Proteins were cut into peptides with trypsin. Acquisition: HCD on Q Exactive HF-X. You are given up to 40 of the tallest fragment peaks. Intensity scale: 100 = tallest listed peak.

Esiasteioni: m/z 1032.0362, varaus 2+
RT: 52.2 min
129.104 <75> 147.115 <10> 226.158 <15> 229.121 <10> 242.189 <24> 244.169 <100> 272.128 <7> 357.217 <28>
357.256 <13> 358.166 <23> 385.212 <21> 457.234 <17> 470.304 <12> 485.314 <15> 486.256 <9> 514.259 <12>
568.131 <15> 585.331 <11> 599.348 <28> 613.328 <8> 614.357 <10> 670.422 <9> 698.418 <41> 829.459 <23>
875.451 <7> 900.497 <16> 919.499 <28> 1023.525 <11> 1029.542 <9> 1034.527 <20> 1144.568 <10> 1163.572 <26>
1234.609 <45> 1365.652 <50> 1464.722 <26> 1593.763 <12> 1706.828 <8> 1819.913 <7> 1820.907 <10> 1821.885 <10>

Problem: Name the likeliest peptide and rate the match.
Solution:
* LKDLEVMAEDGTFEQLPK (0.99)

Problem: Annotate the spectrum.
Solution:
m/z 244.169: y2
m/z 129.104: y1-H2O
m/z 1365.652: y12
m/z 1234.609: y11
m/z 698.418: b6
m/z 357.217: b3
m/z 919.499: y8
m/z 599.348: b5
m/z 1464.722: y13
m/z 1163.572: y10
m/z 242.189: b2
m/z 829.459: b7
m/z 358.166: DLE internal
m/z 1034.527: y9
m/z 457.234: DLEV internal
m/z 900.497: b8
m/z 485.314: y4
m/z 226.158: y2-H2O
m/z 357.256: y3
m/z 470.304: b4
m/z 1593.763: y14
m/z 1023.525: p-NH3^2
m/z 1144.568: b10
m/z 1820.907: b16 M+1
m/z 1821.885: y16
m/z 614.357: y5
m/z 147.115: y1
m/z 229.121: DL internal
m/z 1029.542: b9
m/z 670.422: a6
m/z 1706.828: b15
m/z 1819.913: b16

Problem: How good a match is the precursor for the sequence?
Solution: Since the calculated m/z is 1032.0219, the error works out to +13.9 ppm.

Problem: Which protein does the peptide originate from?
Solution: Small ribosomal subunit protein uS2 (rpsB, A0ABS7V4V1, Leuconostoc gelidum), residues 114 to 131; it is shared, with other genes numbering 1.

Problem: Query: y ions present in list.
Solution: y1, y2, y3, y4, y5, y8, y9, y10, y11, y12, y13, y14 and y16.

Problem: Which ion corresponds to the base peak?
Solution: The peak at m/z 244.169 belongs to y2, i.e. the last 2 residues (PK), charge 1+.